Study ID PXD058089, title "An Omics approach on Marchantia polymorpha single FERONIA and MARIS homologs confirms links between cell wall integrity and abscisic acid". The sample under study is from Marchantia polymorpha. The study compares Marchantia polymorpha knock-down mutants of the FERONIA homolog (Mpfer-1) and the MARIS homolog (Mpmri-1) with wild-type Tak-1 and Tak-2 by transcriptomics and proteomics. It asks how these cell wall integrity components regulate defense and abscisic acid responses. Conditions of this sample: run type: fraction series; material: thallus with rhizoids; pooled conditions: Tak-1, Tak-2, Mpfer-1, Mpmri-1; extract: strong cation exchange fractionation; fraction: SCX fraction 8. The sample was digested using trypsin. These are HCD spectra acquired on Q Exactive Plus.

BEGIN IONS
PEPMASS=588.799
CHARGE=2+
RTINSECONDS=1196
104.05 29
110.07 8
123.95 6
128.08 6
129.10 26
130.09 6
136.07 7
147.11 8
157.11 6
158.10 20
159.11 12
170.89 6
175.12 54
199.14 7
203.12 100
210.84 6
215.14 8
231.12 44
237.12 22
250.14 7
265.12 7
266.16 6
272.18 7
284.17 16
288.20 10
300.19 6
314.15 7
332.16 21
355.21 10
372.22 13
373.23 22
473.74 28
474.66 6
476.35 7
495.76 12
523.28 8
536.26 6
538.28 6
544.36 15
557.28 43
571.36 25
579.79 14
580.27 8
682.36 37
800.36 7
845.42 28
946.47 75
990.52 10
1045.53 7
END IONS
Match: MVTYAQQAHK
Reliability: strong
Modified residues: none | Molecular formula: C51H81N15O15S | Theoretical neutral mass: 1175.5757 Da | Matched intensity: 61% | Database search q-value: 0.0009 | Organism: Marchantia polymorpha | Residues the ladder does not order: A5-Q7
Labelled peaks: 203.12 [a2], 946.47 [y8], 231.12 [b2], 682.36 [y6], 104.05 [Imm-M], 845.42 [y7], 473.74 [y8(2+)], 129.10 [y1-H2O], 237.12 [TY-CO internal], 332.16 [b3], 284.17 [y2], 579.79 [precursor-H2O(2+)], 355.21 [y3], 147.11 [y1], 580.27 [precursor-NH3(2+)], 110.07 [Imm-H], 523.28 [y9(2+)], 1045.53 [y9], 314.15 [b3-H2O], 136.07 [Imm-Y], 265.12 [TY internal], 266.16 [y2-H2O], 130.09 [y1-NH3]